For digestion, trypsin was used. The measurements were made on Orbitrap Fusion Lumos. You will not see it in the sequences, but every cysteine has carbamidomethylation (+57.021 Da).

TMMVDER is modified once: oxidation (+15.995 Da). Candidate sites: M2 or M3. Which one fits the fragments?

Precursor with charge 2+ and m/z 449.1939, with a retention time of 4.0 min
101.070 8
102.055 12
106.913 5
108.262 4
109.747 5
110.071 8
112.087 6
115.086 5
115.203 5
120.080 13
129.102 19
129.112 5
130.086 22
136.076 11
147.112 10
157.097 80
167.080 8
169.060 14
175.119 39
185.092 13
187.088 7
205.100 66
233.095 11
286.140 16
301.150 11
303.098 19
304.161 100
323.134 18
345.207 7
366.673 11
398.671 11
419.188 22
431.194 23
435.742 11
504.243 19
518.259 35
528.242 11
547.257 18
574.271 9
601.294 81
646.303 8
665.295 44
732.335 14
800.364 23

M3 is the modified position, so the peptide reads TMM(ox)VDER. ion(s): b2 at 233.095 and y5 at 665.295 | fits: M3 | does not fit: M2.

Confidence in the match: 99%
Ions assigned: imm E (102.06) | imm R-NH3 (112.09) | y1 (175.12) | a2 (205.10) | b2 (233.10) | y2 (304.16) | y6-CH4SO++ (366.67) | y6++ (398.67) | y3 (419.19) | y4 (518.26) | y5-CH4SO (601.29) | y5 (665.30) | y6-CH4SO (732.34)